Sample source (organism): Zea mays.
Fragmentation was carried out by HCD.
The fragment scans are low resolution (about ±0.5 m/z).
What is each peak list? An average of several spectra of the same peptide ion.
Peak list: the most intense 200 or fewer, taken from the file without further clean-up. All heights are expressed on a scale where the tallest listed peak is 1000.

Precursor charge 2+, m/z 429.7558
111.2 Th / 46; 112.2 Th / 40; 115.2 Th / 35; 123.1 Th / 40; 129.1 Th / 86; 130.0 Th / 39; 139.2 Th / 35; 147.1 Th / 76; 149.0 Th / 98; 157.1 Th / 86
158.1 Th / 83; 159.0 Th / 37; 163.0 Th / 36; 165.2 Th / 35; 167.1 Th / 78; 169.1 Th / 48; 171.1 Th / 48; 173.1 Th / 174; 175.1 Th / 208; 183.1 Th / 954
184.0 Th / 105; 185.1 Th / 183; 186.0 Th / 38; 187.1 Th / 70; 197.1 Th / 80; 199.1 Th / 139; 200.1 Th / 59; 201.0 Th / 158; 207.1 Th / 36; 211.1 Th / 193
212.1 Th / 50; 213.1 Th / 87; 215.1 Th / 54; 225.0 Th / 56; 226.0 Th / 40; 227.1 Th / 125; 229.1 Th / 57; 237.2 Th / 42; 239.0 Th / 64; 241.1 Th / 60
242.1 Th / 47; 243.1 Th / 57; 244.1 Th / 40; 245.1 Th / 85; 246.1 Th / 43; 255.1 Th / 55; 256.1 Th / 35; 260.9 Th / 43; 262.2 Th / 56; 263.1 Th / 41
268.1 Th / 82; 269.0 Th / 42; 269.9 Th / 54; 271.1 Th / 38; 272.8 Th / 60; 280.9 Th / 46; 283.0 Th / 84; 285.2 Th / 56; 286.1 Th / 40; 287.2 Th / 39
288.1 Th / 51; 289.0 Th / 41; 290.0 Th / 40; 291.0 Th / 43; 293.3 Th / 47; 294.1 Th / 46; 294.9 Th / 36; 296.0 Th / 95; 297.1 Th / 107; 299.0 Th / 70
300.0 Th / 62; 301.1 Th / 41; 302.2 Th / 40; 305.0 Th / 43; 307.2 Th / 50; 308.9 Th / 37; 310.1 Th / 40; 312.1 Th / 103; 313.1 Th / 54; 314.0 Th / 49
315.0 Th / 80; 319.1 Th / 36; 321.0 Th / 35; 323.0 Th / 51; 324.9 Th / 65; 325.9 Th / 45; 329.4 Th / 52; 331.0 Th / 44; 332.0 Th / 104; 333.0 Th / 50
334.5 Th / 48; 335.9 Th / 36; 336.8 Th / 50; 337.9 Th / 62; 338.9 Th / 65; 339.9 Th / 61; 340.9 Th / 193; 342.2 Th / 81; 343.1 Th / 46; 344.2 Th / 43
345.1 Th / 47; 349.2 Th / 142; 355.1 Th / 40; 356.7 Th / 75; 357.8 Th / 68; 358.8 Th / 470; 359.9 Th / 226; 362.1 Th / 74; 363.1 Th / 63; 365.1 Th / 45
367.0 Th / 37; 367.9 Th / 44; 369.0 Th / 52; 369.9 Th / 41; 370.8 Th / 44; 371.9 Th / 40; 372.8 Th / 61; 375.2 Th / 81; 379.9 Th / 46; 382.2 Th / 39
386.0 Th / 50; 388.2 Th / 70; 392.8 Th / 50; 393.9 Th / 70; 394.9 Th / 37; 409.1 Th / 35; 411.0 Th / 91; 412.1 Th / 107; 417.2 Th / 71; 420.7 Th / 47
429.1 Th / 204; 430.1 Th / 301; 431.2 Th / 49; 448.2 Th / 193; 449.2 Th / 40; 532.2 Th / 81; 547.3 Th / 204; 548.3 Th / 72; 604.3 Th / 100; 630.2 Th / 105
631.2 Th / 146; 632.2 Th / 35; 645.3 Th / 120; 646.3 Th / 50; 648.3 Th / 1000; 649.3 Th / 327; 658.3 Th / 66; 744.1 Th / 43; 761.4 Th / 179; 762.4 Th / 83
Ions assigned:
y1-18	157.1
y1	175.1
a2	183.1
b2	211.1
y2-17	245.1
y2	262.2
b3	312.1
y3	349.2
y4	448.2
y4 iso1	449.2
y5	547.3
y5 iso1	548.3
y6	648.3
y6 iso1	649.3
y7	761.4
y7 iso1	762.4
Top candidate: PITVVSSR
ID confidence: very strong, 99%
Mods: none | Chemical formula: C37H67N11O12 | Calculated monoisotopic mass: 857.4971 Da | Matched intensity: 30% | Order not fixed by the main ion series: none